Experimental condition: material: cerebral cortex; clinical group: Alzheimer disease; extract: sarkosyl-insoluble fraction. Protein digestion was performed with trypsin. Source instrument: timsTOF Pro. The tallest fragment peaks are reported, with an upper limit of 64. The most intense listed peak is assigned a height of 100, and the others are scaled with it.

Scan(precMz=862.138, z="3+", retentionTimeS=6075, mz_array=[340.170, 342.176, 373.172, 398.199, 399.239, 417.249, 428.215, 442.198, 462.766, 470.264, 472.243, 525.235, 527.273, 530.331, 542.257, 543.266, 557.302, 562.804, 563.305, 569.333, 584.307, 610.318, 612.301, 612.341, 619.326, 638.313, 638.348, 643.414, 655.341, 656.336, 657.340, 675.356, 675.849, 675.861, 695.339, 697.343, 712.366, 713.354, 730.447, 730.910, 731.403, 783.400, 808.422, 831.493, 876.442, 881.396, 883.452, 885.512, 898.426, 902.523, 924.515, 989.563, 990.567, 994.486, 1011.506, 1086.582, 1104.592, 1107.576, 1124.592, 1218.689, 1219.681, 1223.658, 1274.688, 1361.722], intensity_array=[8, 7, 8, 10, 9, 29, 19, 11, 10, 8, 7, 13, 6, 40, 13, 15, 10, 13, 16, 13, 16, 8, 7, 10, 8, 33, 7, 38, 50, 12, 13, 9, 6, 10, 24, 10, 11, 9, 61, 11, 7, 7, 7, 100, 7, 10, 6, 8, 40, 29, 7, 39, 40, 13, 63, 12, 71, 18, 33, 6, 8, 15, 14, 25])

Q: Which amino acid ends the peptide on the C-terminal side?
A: Residue: lysine (K).

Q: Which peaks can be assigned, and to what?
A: 417.25 = y4 | 530.33 = y5 | 643.41 = y6 | 730.45 = y7 | 831.49 = y8 | 902.52 = y9 | 989.56 = y10 | 1104.59 = y11 | 1274.69 = y13 | 1361.72 = y14 | 730.91 = y15++ | 428.22 = b4 | 542.26 = b5 | 655.34 = b6 | 712.37 = b7 | 898.43 = b9 | 1011.51 = b10 | 1124.59 = b11 | 1223.66 = b12 | 885.51 = y9-NH3 | 1086.58 = y11-H2O | 525.24 = b5-NH3 | 638.31 = b6-NH3 | 695.34 = b7-NH3 | 881.40 = b9-NH3 | 994.49 = b10-NH3 | 1107.58 = b11-NH3 | 342.18 = int. VQN | 373.17 = int. SGLD | 990.57 = y10 iso1

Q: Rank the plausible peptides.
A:
- AEVQNLGGELIVSGLDSATSLIQAAK | high, 99%

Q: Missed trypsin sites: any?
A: None.

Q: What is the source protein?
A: Isoform 2 of Catenin alpha-2 (CTNNA2, P26232-2), residues 797 to 822 (shared; other genes: 2).